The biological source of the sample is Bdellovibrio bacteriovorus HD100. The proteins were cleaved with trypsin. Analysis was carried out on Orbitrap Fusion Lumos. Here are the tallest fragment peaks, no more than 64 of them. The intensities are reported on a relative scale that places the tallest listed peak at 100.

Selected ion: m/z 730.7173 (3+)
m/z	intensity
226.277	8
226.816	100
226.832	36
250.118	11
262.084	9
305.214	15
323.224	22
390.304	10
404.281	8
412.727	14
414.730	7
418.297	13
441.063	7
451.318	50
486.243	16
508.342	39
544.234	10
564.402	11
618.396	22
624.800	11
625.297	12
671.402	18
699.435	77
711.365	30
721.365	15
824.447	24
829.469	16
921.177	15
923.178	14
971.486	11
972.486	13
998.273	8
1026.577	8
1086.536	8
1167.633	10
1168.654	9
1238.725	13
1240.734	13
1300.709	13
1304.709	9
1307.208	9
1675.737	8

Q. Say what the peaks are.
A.
* 451.32 = y1
* 508.34 = y2
* 671.40 = y3
* 829.47 = y5
* 711.37 = b3
* 824.45 = b4
* 971.49 = b5
* 305.21 = tag ion
* 972.49 = b5 13C

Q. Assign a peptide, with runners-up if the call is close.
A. (+304.21)-YQDLM(+15.99)NYLGTYGK(+304.21) [very high]

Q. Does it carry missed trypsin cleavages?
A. No missed sites.